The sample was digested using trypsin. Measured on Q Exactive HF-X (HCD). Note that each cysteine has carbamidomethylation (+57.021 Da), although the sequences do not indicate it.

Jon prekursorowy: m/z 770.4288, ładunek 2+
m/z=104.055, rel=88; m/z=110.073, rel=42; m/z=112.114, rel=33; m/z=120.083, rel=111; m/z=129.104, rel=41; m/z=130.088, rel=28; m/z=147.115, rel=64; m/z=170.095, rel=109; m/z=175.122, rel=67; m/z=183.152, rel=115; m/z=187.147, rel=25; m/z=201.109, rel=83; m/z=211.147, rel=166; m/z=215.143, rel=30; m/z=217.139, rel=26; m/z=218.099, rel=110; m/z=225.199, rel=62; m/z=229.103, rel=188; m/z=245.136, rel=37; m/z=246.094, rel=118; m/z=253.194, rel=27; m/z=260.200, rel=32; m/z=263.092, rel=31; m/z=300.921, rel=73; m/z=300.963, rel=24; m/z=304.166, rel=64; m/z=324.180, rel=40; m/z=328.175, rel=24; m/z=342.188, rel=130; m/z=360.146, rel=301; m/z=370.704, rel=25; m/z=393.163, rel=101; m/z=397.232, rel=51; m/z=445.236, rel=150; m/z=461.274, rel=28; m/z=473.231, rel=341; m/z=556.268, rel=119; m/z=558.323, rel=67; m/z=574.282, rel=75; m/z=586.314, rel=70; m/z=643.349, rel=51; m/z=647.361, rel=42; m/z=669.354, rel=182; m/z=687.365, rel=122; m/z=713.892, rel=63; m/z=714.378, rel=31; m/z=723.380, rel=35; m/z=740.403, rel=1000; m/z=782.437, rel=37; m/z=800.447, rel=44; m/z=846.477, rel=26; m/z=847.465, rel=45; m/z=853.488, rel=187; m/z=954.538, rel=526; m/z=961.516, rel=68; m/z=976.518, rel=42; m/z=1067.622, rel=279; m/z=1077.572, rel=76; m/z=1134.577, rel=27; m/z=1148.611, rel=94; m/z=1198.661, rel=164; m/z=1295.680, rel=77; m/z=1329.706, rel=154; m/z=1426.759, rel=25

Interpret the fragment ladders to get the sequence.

The precursor appears at m/z 770.4288 with charge 2+; its neutral mass is 1538.843 Da.

y ions read from the C-terminal end; the starting point is water plus a proton (19.018):
y1 175.122: +156.104 = R
y2 304.166: +129.044 = E
y(n) 643.349: +339.183 = a gap of unknown composition
y(n) 740.403: +97.054 = P
y(n) 853.488: +113.085 = L/I
y(n) 954.538: +101.050 = T
y(n) 1067.622: +113.084 = L/I
y(n) 1198.661: +131.039 = M
y(n) 1329.706: +131.045 = M
y(n) 1426.759: +97.053 = P
End of the y ladder to MH+: 113.09 = L/I

b ladder, read from the N-terminal end, beginning with a proton (1.007):
b2 211.147: +210.140 = a gap, perhaps L/I + P
b3 342.188: +131.041 = M
b4 473.231: +131.043 = M
b5 586.314: +113.083 = L/I
b6 687.365: +101.051 = T
b7 800.447: +113.082 = L/I

Together the steps give LPMMLTLP[339.183]ER, with each open stretch written as its mass. L stands for leucine or isoleucine, which have the same mass.

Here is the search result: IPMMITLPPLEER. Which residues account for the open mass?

The gap of 339.183 is PLE, calculated 339.179.
The peptide's calculated mass is 1538.820 Da.

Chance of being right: 0.99
Peak annotations:
104.055: M immonium
175.122: y1
183.152: a2
187.147: IT-CO internal
201.109: PM-CO internal
211.147: b2
215.143: IT internal
217.139: MI-CO internal
229.103: PM internal
245.136: MI internal
263.092: MM internal
304.166: y2
324.180: b3-H2O
342.188: b3
360.146: PMM internal
370.704: y6^2
445.236: a4
473.231: b4
558.323: a5
574.282: PMMIT internal
586.314: b5
643.349: y5
669.354: b6-H2O
687.365: b6
723.380: y6-NH3
740.403: y6
782.437: b7-H2O
800.447: b7
853.488: y7
954.538: y8
1067.622: y9
1198.661: y10
1329.706: y11
1426.759: y12